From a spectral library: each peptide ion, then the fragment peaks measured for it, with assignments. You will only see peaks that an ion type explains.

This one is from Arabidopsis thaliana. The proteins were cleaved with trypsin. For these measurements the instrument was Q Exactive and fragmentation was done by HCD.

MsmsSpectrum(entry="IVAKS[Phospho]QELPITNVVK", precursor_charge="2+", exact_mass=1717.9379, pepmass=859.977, ions=[
    (185.165, 13, "a2"),
    (200.140, 49, "internal-AK"),
    (213.160, 10, "b2"),
    (246.181, 12, "y2"),
    (284.197, 9, "b3"),
    (412.292, 13, "b4"),
    (459.293, 7, "y4"),
    (560.341, 15, "y5"),
    (669.395, 10, "y12-H3PO4++"),
    (704.909, 19, "y13-H3PO4++"),
    (718.383, 10, "y12++"),
    (718.886, 12, "y12++ 13C"),
    (753.902, 26, "y13++"),
    (770.477, 61, "y7"),
    (810.991, 100, "parent-H3PO4++"),
    (883.560, 19, "y8"),
    (949.474, 19, "b8"),
    (1012.608, 10, "y9"),
    (1140.671, 10, "y10"),
    (1209.687, 38, "y11-H3PO4"),
    (1307.660, 16, "y11")
])
Match confidence: near certain

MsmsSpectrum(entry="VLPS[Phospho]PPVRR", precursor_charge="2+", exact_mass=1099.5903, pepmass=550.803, ions=[
    (175.119, 3, "y1"),
    (185.165, 7, "a2"),
    (213.160, 3, "b2"),
    (265.058, 2, "internal-PS[Phospho]"),
    (312.701, 11, "y5++"),
    (395.738, 55, "y7-H3PO4++"),
    (444.726, 15, "y7++"),
    (452.280, 2, "y8-H3PO4++"),
    (501.269, 1, "y8++"),
    (501.814, 100, "parent-H3PO4++"),
    (624.394, 6, "y5"),
    (790.468, 6, "y7-H3PO4"),
    (888.446, 4, "y7")
])
Match confidence: near certain